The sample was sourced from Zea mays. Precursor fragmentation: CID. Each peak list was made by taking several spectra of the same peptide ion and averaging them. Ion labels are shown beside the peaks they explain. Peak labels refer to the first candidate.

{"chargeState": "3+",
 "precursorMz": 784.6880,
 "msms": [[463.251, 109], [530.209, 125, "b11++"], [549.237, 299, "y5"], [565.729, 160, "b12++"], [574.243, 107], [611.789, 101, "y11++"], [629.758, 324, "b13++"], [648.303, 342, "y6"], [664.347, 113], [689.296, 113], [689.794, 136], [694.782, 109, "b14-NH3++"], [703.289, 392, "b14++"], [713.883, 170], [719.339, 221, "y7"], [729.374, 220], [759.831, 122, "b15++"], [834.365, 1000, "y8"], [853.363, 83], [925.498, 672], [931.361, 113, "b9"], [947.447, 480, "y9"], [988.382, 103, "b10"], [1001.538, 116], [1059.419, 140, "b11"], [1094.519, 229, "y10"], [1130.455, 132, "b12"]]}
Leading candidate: FNHASADGMGAAQFIN(deam)AVGDMAR (90%)
Modified residues: deamidation on N16 | Theoretical neutral mass: 2351.0423 Da | Share of listed intensity explained: 70% | Bond coverage: 10 of 22 | Stretches of unproven order: F1-M9, G19-R23